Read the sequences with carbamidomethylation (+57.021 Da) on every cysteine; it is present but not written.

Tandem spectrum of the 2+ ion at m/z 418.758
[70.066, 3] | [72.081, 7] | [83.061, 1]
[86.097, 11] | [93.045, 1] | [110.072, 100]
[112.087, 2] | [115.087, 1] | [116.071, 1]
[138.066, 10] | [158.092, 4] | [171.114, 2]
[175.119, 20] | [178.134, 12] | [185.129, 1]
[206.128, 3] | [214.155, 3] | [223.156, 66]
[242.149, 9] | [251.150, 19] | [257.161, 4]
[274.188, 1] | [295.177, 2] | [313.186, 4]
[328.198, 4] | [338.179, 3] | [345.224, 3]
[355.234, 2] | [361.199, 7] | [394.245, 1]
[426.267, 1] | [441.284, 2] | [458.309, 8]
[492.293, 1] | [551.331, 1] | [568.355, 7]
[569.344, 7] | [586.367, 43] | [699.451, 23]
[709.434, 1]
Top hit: HIQLAVR, probability 50%; alternatively HLQLAVR, probability 50%
Leucine and isoleucine cannot be told apart here.
Neutral mass: 835.501 Da
Peaks accounted for (first sequence): imm. V at 72.08, imm. L/I at 86.10, imm. H at 110.07, imm. R-NH3 at 112.09, y1-NH3 at 158.09, internal AV at 171.11, y1 at 175.12, internal LA at 185.13, internal IQ-CO at 214.16, a2 at 223.16, internal IQ at 242.15, b2 at 251.15, y2-NH3 at 257.16, y2 at 274.19, internal QLA at 313.19, y3-NH3 at 328.20, y3 at 345.22, internal IQL at 355.23, b3-H2O at 361.20, y4-NH3 at 441.28, y4 at 458.31, b4 at 492.29, y5-NH3 at 569.34, y5 at 586.37, y6 at 699.45

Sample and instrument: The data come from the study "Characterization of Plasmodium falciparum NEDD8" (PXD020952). Origin (species): Plasmodium falciparum D10. The study characterises the NEDD8 homolog of the malaria parasite Plasmodium falciparum and asks which parasite proteins it is conjugated to. Parasites expressing HA-tagged PfNEDD8 and wild type parasites were lysed and immunoprecipitated with anti-HA antibodies, and the eluates were analysed by LC-MS/MS, with the wild type immunoprecipitate serving as the non-specific control. The sample: strain: D10; material: asexual erythrocytic stage parasites (saponin-isolated); genotype: expressing HA-tagged PfNEDD8; treatment: anti-HA immunoprecipitation; medium: RPMI1640-albumax in human erythrocytes; time: asynchronous culture; extract: anti-HA immunoprecipitate, in-gel trypsin digest. For digestion, trypsin was used. Run on Q Exactive HF, fragmented with HCD.